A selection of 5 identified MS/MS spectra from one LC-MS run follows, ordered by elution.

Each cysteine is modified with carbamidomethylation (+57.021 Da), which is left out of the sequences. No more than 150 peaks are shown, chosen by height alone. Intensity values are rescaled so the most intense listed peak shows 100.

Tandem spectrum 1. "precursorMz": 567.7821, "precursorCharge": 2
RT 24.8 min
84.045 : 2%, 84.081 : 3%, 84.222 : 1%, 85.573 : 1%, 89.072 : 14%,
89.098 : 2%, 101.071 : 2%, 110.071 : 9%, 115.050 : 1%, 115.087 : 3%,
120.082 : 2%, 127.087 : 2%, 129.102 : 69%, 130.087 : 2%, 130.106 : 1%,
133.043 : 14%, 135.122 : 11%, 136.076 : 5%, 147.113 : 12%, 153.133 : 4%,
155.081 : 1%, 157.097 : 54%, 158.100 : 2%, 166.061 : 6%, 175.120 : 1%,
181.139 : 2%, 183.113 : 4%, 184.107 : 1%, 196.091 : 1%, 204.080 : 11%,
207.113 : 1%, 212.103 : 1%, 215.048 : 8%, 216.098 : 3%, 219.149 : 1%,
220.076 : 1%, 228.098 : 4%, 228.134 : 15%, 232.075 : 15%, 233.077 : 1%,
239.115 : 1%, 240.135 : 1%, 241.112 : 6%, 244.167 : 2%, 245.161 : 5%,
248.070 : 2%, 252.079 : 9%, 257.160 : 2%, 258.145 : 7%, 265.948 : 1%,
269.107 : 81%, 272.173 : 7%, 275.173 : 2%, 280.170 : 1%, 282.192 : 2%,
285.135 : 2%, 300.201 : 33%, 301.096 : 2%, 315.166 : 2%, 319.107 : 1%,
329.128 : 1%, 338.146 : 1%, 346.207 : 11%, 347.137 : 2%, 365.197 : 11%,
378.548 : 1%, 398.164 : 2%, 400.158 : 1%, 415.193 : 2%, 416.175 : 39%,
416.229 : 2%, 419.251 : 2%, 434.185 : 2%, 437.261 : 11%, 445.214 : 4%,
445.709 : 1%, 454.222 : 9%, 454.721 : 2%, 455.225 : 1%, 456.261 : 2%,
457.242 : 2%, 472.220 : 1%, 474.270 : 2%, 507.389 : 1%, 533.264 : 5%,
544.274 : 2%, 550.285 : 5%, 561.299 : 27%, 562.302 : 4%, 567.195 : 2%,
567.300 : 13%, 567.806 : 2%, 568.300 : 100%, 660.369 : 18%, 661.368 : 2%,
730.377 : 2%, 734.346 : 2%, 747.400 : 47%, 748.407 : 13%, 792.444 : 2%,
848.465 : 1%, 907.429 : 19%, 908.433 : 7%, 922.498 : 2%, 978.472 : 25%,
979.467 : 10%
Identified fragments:
y1 +K	147.113
y2 +Q	275.173
y3 +A	346.207
y4 +Q	474.270
y5 +S	561.299
y6 +V	660.369
y7 +S	747.400
y8 +C	907.429
y8(2+)	454.222
y9 +A	978.472
b2 +GV	157.097
b3 +A	228.134
y1-NH3	130.087
y2-H2O	257.160
y2-NH3	258.145
y4-NH3	457.242
y5-NH3	544.274
y7-NH3	730.377
y7-H2O(2+)	365.197
y8-H2O(2+)	445.214
y8-NH3(2+)	445.709
a2	129.102
AC-CO internal	204.080
SQ internal	216.098
CS-CO internal	220.076
AC internal	232.075
CS internal	248.070
ACS-H2O internal	301.096
VSQ internal	315.166
ACS internal	319.107
CSV-H2O internal	329.128
CSV internal	347.137
SQAQ internal	415.193
imm Q-NH3	84.045
imm K-NH3	84.081
imm Q	101.071
imm C(cam)	133.043
a2 M+1	130.106
b2 M+1	158.100
AC internal M+1	233.077
y8(2+) M+1	454.721
y8(2+) M+2	455.225
y5 M+1	562.302
y6 M+1	661.368
y7 M+1	748.407
y8 M+1	908.433
y9 M+1	979.467
Peptide call: GVACSVSQAQK [0.99]

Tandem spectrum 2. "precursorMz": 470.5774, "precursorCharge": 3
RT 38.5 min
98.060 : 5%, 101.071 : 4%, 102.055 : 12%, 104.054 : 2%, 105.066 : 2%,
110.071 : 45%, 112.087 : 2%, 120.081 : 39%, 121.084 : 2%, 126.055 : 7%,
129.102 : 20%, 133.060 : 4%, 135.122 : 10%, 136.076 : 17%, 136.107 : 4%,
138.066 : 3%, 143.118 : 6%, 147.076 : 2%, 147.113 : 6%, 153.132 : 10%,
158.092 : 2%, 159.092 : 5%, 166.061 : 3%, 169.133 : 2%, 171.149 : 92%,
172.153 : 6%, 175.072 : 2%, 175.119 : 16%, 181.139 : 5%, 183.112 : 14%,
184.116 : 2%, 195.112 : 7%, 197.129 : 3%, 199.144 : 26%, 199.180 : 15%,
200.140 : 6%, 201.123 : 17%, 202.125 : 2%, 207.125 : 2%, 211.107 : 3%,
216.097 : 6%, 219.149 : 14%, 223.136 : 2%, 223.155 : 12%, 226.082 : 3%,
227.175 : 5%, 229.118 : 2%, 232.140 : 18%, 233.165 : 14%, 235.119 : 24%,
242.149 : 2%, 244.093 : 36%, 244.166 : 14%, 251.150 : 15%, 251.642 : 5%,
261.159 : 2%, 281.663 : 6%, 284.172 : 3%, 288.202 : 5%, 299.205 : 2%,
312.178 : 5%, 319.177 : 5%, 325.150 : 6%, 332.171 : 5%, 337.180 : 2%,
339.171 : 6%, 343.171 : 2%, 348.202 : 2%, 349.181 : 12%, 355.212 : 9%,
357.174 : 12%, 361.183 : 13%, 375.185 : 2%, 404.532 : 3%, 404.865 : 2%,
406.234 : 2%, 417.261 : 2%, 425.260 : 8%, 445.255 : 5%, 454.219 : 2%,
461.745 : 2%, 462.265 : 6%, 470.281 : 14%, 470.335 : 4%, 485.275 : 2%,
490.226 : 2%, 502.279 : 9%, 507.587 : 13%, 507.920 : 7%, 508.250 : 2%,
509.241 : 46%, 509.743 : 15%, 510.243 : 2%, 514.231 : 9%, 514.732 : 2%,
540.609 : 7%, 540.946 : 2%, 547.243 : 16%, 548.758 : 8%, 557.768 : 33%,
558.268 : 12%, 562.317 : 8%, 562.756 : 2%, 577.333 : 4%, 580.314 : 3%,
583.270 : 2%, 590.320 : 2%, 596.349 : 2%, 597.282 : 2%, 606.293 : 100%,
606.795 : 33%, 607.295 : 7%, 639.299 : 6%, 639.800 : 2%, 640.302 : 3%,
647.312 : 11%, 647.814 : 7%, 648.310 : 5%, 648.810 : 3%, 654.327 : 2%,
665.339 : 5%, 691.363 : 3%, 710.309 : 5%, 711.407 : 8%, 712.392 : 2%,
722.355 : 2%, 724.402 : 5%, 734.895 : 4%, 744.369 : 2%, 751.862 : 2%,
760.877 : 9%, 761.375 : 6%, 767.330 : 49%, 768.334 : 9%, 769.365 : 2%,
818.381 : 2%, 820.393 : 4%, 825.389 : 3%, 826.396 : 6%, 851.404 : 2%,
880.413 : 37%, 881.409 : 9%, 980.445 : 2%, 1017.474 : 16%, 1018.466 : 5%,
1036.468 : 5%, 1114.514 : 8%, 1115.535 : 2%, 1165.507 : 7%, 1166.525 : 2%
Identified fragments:
y1 +R	175.119
y2 +G	232.140
y3 +E	361.183
y4 +E	490.226
y5 +G	547.243
y6 +Y	710.309
y7 +G	767.330
y8 +L	880.413
y9 +H	1017.474
y9(2+)	509.241
y10(2+) +P	557.768
y11(2+) +P	606.293
y11(3+)	404.532
b2 +VV	199.144
y1-NH3	158.092
y3-H2O	343.171
y10-H2O(2+)	548.758
y11-H2O(2+)	597.282
y12-NH3(2+)	647.312
a2	171.149
VP-CO internal	169.133
PP internal	195.112
VP internal	197.129
PH-CO internal	207.125
HL-CO internal	223.155
PH internal	235.119
HL internal	251.150
PPH internal	332.171
PHL internal	348.202
PPHL internal	445.255
PPHLG internal	502.279
PPHLGY internal	665.339
imm E	102.055
imm H	110.071
imm R-NH3	112.087
imm Y	136.076
a2 M+1	172.153
y11(3+) M+1	404.865
y9(2+) M+1	509.743
y9(2+) M+2	510.243
y10(2+) M+1	558.268
y11(2+) M+1	606.795
y11(2+) M+2	607.295
y12-NH3(2+) M+1	647.814
y12-NH3(2+) M+2	648.310
y12-NH3(2+) M+3	648.810
y7 M+1	768.334
y8 M+1	881.409
Peptide call: VVPPHLGYGEEGR [0.99]

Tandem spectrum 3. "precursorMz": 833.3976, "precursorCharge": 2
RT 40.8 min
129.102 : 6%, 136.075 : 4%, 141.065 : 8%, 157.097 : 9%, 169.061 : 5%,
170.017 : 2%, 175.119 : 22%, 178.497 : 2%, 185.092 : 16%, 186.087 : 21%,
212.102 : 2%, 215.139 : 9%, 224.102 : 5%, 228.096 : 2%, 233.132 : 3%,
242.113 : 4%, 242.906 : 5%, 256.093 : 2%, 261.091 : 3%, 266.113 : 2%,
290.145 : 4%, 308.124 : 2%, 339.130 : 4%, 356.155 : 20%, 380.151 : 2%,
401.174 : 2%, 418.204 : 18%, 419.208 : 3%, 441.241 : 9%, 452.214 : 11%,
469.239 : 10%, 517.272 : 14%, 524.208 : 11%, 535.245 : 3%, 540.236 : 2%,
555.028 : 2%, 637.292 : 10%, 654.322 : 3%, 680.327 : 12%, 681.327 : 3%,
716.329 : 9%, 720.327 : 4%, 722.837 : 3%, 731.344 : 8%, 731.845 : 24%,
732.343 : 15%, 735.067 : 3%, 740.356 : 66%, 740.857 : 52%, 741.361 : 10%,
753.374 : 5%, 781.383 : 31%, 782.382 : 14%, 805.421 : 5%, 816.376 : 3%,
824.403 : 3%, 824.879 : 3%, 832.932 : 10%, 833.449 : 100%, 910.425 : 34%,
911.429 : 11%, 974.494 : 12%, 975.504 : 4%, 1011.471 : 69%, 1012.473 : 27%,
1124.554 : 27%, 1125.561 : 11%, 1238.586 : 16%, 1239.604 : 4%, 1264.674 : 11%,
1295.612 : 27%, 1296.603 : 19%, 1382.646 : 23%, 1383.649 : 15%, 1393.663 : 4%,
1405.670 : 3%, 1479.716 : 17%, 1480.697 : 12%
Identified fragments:
y1 +R	175.119
y2 +D	290.145
y3 +Q	418.204
y4 +V	517.272
y6 +TY	781.383
y7 +E	910.425
y8 +T	1011.471
y9 +L	1124.554
y11 +GN	1295.612
y12 +S	1382.646
y13 +P	1479.716
y13(2+)	740.356
b2 +AN	186.087
b7	654.322
y3-NH3	401.174
y13-H2O(2+)	731.344
y13-NH3(2+)	731.845
b2-NH3	169.061
b3-NH3	266.113
b6-NH3	524.208
b7-NH3	637.292
PS-CO internal	157.097
PS internal	185.092
NP internal	212.102
LT internal	215.139
PSG-H2O internal	224.102
PSG internal	242.113
NPSG internal	356.155
PSGNL internal	469.239
imm Y	136.075
y3 M+1	419.208
y13-NH3(2+) M+1	732.343
y13(2+) M+1	740.857
y13(2+) M+2	741.361
y6 M+1	782.382
y7 M+1	911.429
y8 M+1	1012.473
y9 M+1	1125.561
y12 M+1	1383.649
Peptide call: ANPSGNLTETYVQDR picked at isotope +1 [0.90]

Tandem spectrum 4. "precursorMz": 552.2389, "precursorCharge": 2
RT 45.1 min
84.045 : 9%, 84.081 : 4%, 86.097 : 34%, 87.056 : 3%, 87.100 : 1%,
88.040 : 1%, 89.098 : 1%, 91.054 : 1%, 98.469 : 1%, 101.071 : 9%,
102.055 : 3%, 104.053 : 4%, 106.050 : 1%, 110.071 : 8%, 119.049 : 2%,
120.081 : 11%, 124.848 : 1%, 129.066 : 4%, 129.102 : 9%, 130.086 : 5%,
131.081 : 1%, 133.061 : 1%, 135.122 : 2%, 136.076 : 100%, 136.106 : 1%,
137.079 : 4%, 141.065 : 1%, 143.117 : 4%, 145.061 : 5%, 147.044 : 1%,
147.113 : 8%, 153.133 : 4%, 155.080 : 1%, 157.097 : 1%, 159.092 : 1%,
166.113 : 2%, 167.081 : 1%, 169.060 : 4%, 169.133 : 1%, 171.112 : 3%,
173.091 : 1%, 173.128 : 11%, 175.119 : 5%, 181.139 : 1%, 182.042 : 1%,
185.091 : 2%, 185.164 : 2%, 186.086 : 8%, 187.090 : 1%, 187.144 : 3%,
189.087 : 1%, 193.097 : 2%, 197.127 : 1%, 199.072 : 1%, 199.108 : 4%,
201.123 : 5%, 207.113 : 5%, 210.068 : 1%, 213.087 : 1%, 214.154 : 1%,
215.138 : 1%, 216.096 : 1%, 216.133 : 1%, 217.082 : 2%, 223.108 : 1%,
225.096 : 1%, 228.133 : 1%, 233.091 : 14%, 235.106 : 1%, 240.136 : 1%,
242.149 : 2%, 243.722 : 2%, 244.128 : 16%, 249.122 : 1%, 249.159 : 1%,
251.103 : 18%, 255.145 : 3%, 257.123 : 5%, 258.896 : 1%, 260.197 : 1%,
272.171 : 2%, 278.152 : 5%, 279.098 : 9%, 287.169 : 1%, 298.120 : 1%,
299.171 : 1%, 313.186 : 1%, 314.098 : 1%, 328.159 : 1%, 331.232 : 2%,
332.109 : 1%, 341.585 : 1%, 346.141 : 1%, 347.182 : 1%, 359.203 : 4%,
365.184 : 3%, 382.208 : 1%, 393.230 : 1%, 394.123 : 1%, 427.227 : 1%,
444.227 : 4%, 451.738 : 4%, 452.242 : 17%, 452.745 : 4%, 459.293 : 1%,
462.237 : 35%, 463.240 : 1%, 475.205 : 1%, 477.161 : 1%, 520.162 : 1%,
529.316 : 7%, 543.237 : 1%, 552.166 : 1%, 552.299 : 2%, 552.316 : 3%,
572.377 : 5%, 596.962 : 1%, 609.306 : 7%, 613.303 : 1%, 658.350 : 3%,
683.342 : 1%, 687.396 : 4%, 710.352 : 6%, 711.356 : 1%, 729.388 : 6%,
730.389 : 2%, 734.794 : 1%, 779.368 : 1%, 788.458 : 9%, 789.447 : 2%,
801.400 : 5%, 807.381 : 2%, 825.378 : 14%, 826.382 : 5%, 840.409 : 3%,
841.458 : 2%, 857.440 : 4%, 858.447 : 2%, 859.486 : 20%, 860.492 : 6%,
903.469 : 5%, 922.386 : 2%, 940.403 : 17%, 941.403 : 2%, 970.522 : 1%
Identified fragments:
y1 +K	147.113
y2 +M	278.152
y3 +S	365.184
y4 +P	462.237
y5 +F	609.306
y6 +T	710.352
y7 +D	825.378
y8 +D	940.403
b2 +YD	279.098
b3 +D	394.123
y1-H2O	129.102
y1-NH3	130.086
y4-H2O	444.227
y4-NH3(2+)	223.108
b4-H2O	477.161
a2	251.103
precursor-H2O(2+)	543.237
PS-CO internal	157.097
PS-H2O internal	167.081
PS internal	185.091
DT-CO internal	189.087
DT-H2O internal	199.072
DT internal	217.082
TF internal	249.122
DDT-H2O internal	314.098
DDT internal	332.109
imm K-NH3	84.081
imm D	88.040
imm M	104.053
imm F	120.081
imm Y	136.076
imm Y M+1	137.079
y4 M+1	463.240
y6 M+1	711.356
y7 M+1	826.382
y8 M+1	941.403
Peptide call: YDDTFPSMK [0.99]

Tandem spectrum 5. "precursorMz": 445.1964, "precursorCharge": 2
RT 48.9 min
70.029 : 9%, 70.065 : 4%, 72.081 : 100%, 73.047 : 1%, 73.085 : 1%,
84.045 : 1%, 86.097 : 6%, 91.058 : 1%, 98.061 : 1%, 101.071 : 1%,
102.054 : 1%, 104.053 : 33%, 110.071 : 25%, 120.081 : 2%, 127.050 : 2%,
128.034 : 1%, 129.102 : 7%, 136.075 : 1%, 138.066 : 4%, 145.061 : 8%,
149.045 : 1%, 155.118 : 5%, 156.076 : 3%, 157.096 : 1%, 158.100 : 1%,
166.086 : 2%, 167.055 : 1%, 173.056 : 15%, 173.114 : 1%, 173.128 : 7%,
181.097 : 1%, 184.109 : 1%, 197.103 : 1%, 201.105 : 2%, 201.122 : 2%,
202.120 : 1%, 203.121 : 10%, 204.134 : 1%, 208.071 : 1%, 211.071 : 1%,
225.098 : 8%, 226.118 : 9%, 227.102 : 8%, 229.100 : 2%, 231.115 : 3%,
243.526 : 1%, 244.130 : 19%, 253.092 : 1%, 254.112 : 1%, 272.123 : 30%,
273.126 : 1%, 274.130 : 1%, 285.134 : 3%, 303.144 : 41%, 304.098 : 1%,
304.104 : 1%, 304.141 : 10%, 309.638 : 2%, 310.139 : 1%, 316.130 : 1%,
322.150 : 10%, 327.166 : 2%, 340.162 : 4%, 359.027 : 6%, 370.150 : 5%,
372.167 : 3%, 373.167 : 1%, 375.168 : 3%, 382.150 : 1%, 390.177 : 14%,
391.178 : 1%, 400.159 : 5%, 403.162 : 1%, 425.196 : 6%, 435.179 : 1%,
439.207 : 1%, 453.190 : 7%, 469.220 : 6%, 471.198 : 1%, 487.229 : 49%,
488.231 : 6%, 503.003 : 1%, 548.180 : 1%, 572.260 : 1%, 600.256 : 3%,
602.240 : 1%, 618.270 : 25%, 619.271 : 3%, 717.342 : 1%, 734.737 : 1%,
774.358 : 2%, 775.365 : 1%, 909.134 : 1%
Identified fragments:
y1 +F	166.086
y2 +H	303.144
y3 +S	390.177
y4 +P	487.229
y5 +M	618.270
y5(2+)	309.638
y6 +V	717.342
y7 +G	774.358
b2 +N[+0.9840]G	173.056
b3 +V	272.123
b4 +M	403.162
y2-H2O	285.134
y3-H2O	372.167
y4-H2O	469.220
y5-H2O	600.256
b3-H2O	254.112
a2	145.061
a3	244.130
a4	375.168
GV-CO internal	129.102
GV internal	157.096
SH-CO internal	197.103
MP-CO internal	201.105
VM-CO internal	203.121
SH internal	225.098
MP internal	229.100
VM internal	231.115
PSH-H2O internal	304.141
MPS internal	316.130
PSH internal	322.150
MPSH internal	453.190
imm P	70.065
imm V	72.081
imm M	104.053
imm H	110.071
imm F	120.081
imm V M+1	73.085
b3 M+1	273.126
y5(2+) M+1	310.139
y3-H2O M+1	373.167
y3 M+1	391.178
y4 M+1	488.231
y5 M+1	619.271
y7 M+1	775.365
Peptide call: N[+0.9840]GVMPSHF [0.99]

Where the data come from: The sample was sourced from Homo sapiens. Sample conditions: run type: fraction series; material: primary fibroblasts, quiescent; genotype: mixed 1:1: Atg5 knockout and wild type with vector; method: SILAC 13C6 Arg/Lys heavy (wild type) vs light (Atg5-/-), high-pH fractionation, Q Exactive; silac mix: heavy wild type plus vector, light Atg5-/-; fraction: fraction 3. Fragmented by HCD.